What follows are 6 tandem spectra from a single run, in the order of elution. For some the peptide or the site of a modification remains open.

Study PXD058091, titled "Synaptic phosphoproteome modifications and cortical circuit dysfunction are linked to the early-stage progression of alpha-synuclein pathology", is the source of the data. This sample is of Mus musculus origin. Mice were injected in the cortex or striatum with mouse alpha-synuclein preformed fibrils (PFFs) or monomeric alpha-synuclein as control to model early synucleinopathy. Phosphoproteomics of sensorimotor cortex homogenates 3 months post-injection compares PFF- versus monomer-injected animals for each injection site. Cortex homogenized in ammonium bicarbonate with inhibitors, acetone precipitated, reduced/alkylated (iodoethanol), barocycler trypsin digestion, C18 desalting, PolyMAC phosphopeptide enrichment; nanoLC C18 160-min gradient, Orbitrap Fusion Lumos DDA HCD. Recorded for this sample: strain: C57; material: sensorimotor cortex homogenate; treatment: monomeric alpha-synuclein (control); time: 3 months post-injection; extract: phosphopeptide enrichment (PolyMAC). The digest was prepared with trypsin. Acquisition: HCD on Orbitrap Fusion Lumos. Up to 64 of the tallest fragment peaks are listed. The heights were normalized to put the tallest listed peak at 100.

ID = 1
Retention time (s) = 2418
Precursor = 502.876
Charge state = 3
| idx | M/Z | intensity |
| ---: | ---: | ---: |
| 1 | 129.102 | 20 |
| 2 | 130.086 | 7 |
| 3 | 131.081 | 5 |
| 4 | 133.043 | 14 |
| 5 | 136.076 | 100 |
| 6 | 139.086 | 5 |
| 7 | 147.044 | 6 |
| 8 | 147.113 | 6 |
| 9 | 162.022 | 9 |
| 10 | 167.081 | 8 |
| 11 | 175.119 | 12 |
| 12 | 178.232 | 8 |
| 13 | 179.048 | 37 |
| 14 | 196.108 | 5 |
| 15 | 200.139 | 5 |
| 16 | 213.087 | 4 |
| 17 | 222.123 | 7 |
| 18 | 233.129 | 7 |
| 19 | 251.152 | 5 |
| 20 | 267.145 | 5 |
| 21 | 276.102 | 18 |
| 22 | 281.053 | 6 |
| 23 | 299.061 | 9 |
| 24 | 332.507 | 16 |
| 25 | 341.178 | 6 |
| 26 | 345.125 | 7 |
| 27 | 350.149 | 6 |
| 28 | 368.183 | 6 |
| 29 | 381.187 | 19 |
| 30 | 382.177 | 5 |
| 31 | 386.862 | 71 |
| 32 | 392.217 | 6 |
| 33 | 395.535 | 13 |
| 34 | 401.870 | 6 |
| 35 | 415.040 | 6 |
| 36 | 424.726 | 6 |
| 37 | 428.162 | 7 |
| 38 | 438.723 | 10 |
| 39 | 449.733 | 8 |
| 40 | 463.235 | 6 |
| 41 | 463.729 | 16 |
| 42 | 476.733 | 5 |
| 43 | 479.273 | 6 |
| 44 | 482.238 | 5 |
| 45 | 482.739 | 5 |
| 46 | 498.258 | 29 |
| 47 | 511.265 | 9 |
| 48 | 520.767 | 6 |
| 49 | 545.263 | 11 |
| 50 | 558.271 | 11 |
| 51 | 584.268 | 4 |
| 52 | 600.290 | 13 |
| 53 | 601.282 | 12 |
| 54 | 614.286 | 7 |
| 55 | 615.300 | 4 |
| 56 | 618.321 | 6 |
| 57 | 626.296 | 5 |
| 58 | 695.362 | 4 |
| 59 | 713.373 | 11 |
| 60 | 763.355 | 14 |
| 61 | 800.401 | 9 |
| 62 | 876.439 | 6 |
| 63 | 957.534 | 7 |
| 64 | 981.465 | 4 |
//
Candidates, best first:
1) YPDHLHISTS(ph)PC(cam) - 85%
2) YPDHLHIST(ph)SPC(cam) - 10%
These differ only in where the modification sits.
Matched intensity: 37%; Source protein: Voltage-dependent calcium channel gamma-7 subunit (Cacng7, P62956); Residues: 264-275; Residues whose order the peaks leave open: Y1-L5, T9-S10
Identified fragments for the first candidate:
* 179.05 = y1
* 276.10 = y2
* 626.30 = b5
* 763.36 = b6
* 382.18 = b6^2
* 876.44 = b7
* 438.72 = b7^2
* 482.24 = b8^2
* 345.13 = y3-H3PO4
* 233.13 = a2
* 350.15 = int PDH
* 463.24 = int PDHL
* 600.29 = int PDHLH
* 713.37 = int PDHLHI
* 133.04 = Imm-C(cam)
* 136.08 = Imm-Y
* 482.74 = b8^2+i

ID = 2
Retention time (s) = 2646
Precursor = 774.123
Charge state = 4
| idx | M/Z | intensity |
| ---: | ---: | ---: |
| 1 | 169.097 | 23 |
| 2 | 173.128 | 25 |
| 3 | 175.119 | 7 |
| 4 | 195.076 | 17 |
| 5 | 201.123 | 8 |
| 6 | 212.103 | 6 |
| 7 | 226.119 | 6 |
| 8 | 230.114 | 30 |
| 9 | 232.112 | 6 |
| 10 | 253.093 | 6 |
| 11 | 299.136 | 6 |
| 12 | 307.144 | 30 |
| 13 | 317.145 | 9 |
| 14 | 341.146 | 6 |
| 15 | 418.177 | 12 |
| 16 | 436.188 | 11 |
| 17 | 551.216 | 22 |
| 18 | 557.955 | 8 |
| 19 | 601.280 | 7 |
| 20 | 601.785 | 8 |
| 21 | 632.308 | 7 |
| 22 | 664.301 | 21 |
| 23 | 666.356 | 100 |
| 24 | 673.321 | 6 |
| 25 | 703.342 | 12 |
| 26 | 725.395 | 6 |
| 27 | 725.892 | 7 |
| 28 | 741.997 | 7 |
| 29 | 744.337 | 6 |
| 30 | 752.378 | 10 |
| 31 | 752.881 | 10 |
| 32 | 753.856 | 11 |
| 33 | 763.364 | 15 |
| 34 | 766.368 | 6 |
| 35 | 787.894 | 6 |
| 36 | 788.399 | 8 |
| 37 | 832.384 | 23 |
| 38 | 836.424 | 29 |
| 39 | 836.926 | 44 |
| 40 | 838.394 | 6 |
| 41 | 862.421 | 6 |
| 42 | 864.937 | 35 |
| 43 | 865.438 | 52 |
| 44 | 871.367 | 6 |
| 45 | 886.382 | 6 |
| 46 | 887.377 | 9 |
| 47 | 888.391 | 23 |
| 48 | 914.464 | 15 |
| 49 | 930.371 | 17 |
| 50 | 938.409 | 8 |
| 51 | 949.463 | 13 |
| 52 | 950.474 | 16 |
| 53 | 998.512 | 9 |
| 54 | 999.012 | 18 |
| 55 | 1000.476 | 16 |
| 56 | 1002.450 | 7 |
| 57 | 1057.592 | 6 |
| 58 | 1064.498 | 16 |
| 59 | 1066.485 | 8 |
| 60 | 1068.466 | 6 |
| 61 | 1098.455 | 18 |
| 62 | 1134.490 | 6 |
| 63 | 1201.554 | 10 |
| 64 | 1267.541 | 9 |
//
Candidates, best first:
1) APES(ph)PPAAEPAPAVGPAGDPC(cam)PPRQPQPVR - 90%
Matched intensity: 52%; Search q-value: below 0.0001; Source protein: Polymerase (RNA) II (DNA directed) polypeptide M (Polr2m, A0A3B2WBC6); Residues: 7-36; Residues whose order the peaks leave open: A1-P2, E3-E9, P10-A11, P12-A13, G18-D19, P20-V29
Identified fragments:
* 175.12 = y1
* 666.36 = y11^2
* 752.38 = y13^2
* 787.89 = y14^2
* 836.42 = y15^2
* 557.96 = y15^3
* 864.94 = y16^2
* 914.46 = y17^2
* 998.51 = y19^2
* 169.10 = b2
* 930.37 = b9
* 1098.46 = b11
* 1057.59 = y9-NH3
* 632.31 = b7-H3PO4
* 703.34 = b8-H3PO4
* 832.38 = b9-H3PO4
* 1000.48 = b11-H3PO4
* 226.12 = int GPA
* 341.15 = int PAGD
* 752.88 = y13^2+i
* 788.40 = y14^2+i
* 836.93 = y15^2+i
* 865.44 = y16^2+i
* 999.01 = y19^2+i

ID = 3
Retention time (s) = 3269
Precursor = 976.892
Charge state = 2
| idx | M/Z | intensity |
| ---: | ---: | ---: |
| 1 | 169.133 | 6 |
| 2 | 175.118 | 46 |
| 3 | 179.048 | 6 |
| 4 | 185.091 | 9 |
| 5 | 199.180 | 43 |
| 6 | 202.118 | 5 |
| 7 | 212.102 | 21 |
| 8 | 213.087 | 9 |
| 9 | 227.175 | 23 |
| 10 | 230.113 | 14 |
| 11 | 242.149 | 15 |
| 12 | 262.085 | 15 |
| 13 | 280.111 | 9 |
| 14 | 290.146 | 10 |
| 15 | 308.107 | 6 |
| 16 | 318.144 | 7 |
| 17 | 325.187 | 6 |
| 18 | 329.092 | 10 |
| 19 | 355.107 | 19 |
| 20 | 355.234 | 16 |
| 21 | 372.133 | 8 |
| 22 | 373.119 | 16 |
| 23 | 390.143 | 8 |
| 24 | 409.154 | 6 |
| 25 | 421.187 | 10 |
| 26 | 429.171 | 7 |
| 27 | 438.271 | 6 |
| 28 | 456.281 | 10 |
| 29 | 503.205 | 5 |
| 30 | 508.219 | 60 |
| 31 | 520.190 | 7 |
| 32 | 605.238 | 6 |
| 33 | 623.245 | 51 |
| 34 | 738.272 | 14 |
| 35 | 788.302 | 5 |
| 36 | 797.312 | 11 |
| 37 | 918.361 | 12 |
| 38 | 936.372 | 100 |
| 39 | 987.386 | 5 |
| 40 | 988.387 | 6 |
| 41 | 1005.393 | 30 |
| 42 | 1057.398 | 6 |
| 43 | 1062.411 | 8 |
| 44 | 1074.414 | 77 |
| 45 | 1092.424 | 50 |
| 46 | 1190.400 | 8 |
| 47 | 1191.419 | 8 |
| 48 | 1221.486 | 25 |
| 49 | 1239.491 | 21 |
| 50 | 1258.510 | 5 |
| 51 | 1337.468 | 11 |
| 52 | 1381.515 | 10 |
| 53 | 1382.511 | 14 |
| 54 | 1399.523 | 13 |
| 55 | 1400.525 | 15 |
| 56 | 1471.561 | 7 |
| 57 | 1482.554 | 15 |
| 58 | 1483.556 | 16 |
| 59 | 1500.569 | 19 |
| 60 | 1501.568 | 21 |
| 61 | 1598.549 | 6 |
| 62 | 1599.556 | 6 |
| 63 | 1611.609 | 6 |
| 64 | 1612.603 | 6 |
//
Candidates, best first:
1) LLQTC(cam)FSS(ph)PTDDSMDR - 99%
Matched intensity: 68%; Source protein: Hsp70-binding protein 1 (Hspbp1, Q99P31); Residues: 342-357; Residues whose order the peaks leave open: S7-S8, P9-T10
Identified fragments:
* 175.12 = y1
* 290.15 = y2
* 421.19 = y3
* 508.22 = y4
* 623.25 = y5
* 738.27 = y6
* 936.37 = y8
* 1190.40 = y10
* 1337.47 = y11
* 1598.55 = y13
* 227.18 = b2
* 355.23 = b3
* 456.28 = b4
* 605.24 = y5-H2O
* 918.36 = y8-H2O
* 1005.39 = y9-H3PO4
* 503.21 = y9-H3PO4^2
* 1092.42 = y10-H3PO4
* 1239.49 = y11-H3PO4
* 1399.52 = y12-H3PO4
* 1500.57 = y13-H3PO4
* 438.27 = b4-H2O
* 199.18 = a2
* 202.12 = int QT-CO
* 212.10 = int QT-H2O
* 230.11 = int QT
* 242.15 = int LQ
* 262.09 = int TC(cam)
* 280.11 = int C(cam)F-CO
* 308.11 = int C(cam)F
* 372.13 = int QTC(cam)-H2O
* 390.14 = int QTC(cam)
* 409.15 = int TC(cam)F
* 1400.53 = y12-H3PO4+i
* 1501.57 = y13-H3PO4+i
* 1599.56 = y13+i

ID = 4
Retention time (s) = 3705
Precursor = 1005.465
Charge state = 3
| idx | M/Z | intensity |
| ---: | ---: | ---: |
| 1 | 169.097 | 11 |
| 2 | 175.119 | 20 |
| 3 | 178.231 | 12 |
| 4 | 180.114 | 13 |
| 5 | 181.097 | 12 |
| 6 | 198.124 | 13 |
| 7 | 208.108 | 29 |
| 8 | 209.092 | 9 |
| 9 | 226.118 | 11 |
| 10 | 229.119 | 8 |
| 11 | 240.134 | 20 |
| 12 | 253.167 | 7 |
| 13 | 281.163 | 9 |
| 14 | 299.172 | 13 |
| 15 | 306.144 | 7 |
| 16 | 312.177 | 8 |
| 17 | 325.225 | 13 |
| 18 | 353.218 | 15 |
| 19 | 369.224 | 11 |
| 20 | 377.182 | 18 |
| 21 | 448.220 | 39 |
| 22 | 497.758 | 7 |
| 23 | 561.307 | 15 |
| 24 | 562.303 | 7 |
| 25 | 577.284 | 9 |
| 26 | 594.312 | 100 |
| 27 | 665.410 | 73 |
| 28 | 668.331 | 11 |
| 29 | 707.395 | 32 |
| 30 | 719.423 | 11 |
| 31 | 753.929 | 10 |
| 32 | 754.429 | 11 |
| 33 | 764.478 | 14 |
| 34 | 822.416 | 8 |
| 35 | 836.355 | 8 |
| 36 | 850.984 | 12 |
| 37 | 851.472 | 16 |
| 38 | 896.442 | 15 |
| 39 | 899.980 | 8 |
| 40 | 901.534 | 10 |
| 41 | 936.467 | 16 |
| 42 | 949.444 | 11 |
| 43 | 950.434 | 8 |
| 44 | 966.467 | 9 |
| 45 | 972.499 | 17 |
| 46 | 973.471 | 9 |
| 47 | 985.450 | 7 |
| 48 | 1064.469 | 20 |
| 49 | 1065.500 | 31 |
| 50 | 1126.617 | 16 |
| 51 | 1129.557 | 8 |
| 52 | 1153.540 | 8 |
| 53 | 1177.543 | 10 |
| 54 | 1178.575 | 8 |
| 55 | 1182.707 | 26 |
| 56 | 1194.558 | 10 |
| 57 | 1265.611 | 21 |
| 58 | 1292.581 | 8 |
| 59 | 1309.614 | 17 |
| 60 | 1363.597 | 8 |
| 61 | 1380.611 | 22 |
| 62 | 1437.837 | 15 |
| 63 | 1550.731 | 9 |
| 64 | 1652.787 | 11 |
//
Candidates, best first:
1) KST(ph)PPSSAIDIDATGLDAEENDIPANHR - 45%
2) KS(ph)TPPSSAIDIDATGLDAEENDIPANHR - 45%
3) KSTPPS(ph)SAIDIDATGLDAEENDIPANHR - 5%
These differ only in where the modification sits.
Source protein: Voltage-dependent L-type calcium channel subunit beta-2 (Cacnb2, Q8CC27); Residues: 213-240
Identified fragments for the first candidate:
* 175.12 = y1
* 312.18 = y2
* 594.31 = y5
* 707.40 = y6
* 822.42 = y7
* 936.47 = y8
* 1065.50 = y9
* 1194.56 = y10
* 1265.61 = y11
* 1380.61 = y12
* 1550.73 = y14
* 1309.61 = y25^2
* 836.36 = b8
* 949.44 = b9
* 1064.47 = b10
* 1177.54 = b11
* 1292.58 = b12
* 1363.60 = b13
* 577.28 = y5-NH3
* 198.12 = b2-H2O
* 299.17 = b3-H3PO4
* 851.47 = b9-H3PO4
* 169.10 = int PA
* 229.12 = int ID

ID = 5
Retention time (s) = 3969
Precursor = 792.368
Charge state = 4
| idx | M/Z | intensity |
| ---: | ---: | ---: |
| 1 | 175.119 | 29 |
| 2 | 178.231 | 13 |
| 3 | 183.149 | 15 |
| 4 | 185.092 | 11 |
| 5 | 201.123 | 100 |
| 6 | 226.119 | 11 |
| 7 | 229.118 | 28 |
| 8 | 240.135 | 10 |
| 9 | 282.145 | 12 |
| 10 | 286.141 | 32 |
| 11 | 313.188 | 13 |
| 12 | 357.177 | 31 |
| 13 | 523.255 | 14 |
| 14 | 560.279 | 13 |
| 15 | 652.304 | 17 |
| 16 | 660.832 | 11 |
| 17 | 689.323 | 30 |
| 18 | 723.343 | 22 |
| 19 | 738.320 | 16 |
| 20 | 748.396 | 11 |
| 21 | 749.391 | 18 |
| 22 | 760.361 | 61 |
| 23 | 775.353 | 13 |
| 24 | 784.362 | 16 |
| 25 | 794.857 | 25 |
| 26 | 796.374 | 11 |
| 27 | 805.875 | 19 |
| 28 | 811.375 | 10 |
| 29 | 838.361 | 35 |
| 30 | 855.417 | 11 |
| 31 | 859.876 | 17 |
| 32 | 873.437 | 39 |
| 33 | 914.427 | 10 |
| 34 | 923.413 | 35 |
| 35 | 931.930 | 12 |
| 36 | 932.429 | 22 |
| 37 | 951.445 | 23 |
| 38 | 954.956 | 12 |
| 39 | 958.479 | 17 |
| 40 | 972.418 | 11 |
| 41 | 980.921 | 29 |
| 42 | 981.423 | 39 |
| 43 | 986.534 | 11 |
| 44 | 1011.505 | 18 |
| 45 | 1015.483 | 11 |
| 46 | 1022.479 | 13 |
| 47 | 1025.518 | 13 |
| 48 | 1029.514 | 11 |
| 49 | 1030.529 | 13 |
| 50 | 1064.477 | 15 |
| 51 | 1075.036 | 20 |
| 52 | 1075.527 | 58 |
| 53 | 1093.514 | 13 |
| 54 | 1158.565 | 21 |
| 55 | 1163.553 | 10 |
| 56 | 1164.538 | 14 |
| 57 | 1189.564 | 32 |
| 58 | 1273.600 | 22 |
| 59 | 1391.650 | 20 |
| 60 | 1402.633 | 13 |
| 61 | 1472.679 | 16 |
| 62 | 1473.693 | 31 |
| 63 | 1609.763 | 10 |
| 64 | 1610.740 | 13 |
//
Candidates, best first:
1) KKSEPSS(ph)PDHGSSAIEQDLAALDAEM(ox)TQK - 50%
2) KKS(ph)EPSSPDHGSSAIEQDLAALDAEM(ox)TQK - 20%
3) KKSEPS(ph)SPDHGSSAIEQDLAALDAEM(ox)TQK - 15%
4) KKSEPSSPDHGS(ph)SAIEQDLAALDAEM(ox)TQK - 5%
These differ only in where the modification sits.
Identified fragments for the first candidate:
* 523.26 = y4
* 652.30 = y5
* 723.34 = y6
* 838.36 = y7
* 951.45 = y8
* 1022.48 = y9
* 1093.51 = y10
* 738.32 = b14^2
* 794.86 = b15^2
* 923.41 = b17^2
* 980.92 = b18^2
* 1189.56 = y11-NH3
* 1075.53 = b10-H3PO4
* 689.32 = b14-H3PO4^2
* 931.93 = b18-H3PO4^2
* 972.42 = b18-NH3^2
* 1064.48 = b20-NH3^2
* 1273.60 = b25-H3PO4^2
* 357.18 = int QDL
* 932.43 = b18-H3PO4^2+i
* 981.42 = b18^2+i

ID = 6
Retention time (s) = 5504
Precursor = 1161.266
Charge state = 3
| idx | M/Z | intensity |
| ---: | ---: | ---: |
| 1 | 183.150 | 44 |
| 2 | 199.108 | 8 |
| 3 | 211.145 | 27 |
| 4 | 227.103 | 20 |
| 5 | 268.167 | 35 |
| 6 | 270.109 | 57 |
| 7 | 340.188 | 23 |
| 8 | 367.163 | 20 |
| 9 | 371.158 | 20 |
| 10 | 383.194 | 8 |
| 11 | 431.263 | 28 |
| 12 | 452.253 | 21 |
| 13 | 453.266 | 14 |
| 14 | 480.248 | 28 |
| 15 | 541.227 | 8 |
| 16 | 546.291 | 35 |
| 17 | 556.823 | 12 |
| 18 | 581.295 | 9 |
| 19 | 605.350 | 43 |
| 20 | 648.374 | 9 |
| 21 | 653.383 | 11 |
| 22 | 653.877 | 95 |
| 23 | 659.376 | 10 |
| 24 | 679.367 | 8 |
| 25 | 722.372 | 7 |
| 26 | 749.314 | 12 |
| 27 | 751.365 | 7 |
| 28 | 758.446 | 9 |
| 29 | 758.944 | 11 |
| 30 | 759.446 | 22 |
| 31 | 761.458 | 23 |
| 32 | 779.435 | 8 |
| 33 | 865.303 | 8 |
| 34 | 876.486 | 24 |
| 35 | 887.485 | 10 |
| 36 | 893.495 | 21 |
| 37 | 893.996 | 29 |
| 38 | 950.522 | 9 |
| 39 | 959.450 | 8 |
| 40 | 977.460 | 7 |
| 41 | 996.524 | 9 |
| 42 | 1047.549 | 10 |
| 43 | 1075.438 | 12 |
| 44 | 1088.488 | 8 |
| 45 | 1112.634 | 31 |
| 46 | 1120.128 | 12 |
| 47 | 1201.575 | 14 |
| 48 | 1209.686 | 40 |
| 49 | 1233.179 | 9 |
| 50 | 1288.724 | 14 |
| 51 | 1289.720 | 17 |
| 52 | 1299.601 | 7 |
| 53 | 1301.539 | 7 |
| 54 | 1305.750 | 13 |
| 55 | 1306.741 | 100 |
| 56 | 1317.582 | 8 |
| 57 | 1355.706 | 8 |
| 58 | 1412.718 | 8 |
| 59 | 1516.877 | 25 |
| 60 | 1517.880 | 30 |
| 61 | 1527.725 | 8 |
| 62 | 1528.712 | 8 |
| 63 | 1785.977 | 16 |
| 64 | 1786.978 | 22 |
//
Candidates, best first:
1) GIPLPTGDTS(ph)PEPELLPGDPLPPPKEVINGNIK - 45%
2) GIPLPTGDT(ph)SPEPELLPGDPLPPPKEVINGNIK - 10%
These differ only in where the modification sits.
Identified fragments for the first candidate:
* 431.26 = y4
* 1305.75 = y12
* 653.38 = y12^2
* 758.45 = y14^2
* 268.17 = b3
* 1412.72 = b27^2
* 1288.72 = y12-NH3
* 758.94 = y14^2+i
* 1289.72 = y12-NH3+i